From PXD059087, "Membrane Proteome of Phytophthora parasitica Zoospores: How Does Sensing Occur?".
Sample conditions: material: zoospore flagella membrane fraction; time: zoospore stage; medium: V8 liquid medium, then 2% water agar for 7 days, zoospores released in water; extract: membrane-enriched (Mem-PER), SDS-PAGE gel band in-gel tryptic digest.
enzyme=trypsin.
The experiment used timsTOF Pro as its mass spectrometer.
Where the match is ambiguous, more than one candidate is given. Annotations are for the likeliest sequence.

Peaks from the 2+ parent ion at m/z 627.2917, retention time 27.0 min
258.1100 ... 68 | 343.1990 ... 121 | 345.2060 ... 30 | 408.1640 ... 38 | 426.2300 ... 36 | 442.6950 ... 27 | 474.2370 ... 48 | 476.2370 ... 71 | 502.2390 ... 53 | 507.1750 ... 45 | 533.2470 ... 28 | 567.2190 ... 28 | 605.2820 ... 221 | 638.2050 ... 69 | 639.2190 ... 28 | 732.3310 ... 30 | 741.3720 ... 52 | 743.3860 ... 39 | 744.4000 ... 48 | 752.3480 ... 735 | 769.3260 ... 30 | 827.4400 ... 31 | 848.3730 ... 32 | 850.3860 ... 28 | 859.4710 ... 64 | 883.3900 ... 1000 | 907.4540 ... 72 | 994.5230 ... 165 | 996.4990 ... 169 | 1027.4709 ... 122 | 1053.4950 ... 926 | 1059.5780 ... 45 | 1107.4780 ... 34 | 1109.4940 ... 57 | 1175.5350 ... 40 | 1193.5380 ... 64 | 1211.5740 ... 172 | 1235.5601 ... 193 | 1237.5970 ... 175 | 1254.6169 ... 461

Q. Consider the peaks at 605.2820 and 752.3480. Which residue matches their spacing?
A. Here the gap is 147.0660, a match for phenylalanine (F) with its residue mass of 147.0684.

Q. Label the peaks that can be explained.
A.
| m/z | ion |
|---|---|
| 476.2370 | y4 |
| 605.2820 | y5 +E |
| 752.3480 | y6 +F |
| 883.3900 | y7 +M |
| 1053.4950 | y9 +GL |
| 258.1100 | b3 +AEG |
| 502.2390 | b5 +LM |
| 1107.4780 | b10 |
| 343.1990 | y3-H2O |
| 474.2370 | a5 |
| 408.1640 | internal-MFE |
| 507.1750 | internal-FEDD |

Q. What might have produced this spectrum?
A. AEGLMFEDDVK [high, 99%]

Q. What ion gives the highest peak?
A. At m/z 883.3900 the ion is y7, which denotes the last 7 residues (MFEDDVK), charge 1+.

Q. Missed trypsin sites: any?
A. No, none.

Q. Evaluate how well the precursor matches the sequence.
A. Calculated m/z 627.2896 implies an error of +3.4 ppm.

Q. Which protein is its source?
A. Uracil phosphoribosyltransferase (AM587_10006729, A0A0W8D6H8), residues 120 to 130; it is shared, with other genes numbering 2.